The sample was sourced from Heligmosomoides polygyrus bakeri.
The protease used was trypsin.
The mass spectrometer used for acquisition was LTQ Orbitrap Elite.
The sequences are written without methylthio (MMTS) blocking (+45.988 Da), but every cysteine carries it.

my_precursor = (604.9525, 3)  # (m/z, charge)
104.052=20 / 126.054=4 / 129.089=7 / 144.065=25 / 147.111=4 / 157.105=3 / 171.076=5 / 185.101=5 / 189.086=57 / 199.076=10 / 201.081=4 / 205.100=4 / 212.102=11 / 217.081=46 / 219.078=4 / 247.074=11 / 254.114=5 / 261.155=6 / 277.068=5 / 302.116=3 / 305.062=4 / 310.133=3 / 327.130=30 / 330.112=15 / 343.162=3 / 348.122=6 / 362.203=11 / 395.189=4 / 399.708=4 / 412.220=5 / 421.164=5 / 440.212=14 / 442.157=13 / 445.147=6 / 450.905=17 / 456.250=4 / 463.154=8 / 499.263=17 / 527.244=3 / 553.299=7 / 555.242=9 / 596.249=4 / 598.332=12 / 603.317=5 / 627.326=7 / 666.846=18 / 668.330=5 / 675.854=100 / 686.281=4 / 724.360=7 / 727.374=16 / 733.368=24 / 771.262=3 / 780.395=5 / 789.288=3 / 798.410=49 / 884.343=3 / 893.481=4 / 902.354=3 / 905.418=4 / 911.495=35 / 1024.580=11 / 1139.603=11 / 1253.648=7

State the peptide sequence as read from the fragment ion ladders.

Precursor m/z 604.9525 at 3+ works out to 1811.836 Da neutral mass.

y series (read from the C-terminus; start 19.018, water plus a proton):
y1 147.111: +128.093 = K
y2 261.155: +114.044 = N
y3 362.203: +101.048 = T
y4 499.263: +137.060 = H
y5 598.332: +99.069 = V
y6 727.374: +129.042 = E
y7 798.410: +71.036 = A
y8 911.495: +113.085 = L/I
y9 1024.580: +113.085 = L/I
y10 1139.603: +115.023 = D
y11 1253.648: +114.045 = N
Remaining mass between the last y ion and MH+: 559.19 = a gap that this step does not resolve

b-ion ladder, read starting at the N-terminus, from a single proton (1.007):
b2 217.081: +216.074 = maybe D + T, or E + S; order not shown
b3 348.122: +131.041 = M
b4 463.154: +115.032 = D
b ion 902.354: +439.200 = a gap that this step does not resolve

Between the cleavages of b 463.154 and y 1253.648, by the precursor mass: 97.05 = P

Together the steps give [216.074 Da]MDPNDLLAEVHTNK, with each open stretch written as its mass. L stands for leucine or isoleucine, which have the same mass.

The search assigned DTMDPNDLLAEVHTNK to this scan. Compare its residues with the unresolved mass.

216.074 = DT (calculated 216.075)
Peptide mass: 1811.836 Da (calculated).

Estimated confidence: 0.99
Peaks accounted for:
m/z 147.11: y1
m/z 261.16: y2
m/z 362.20: y3
m/z 499.26: y4
m/z 598.33: y5
m/z 727.37: y6
m/z 798.41: y7
m/z 399.71: y7^2
m/z 911.50: y8
m/z 456.25: y8^2
m/z 1024.58: y9
m/z 1139.60: y10
m/z 1253.65: y11
m/z 627.33: y11^2
m/z 675.85: y12^2
m/z 733.37: y13^2
m/z 217.08: b2
m/z 348.12: b3
m/z 463.15: b4
m/z 902.35: b8
m/z 780.40: y7-18
m/z 893.48: y8-18
m/z 666.85: y12-18^2
m/z 724.36: y13-18^2
m/z 330.11: b3-18
m/z 771.26: b7-18
m/z 884.34: b8-18
m/z 189.09: a2
m/z 212.10: internal PN
m/z 219.08: internal MD-28
m/z 247.07: internal MD
m/z 327.13: internal DPN
m/z 343.16: internal NDL
m/z 440.21: internal PNDL
m/z 442.16: internal DPND
m/z 553.30: internal PNDLL
m/z 104.05: Imm-M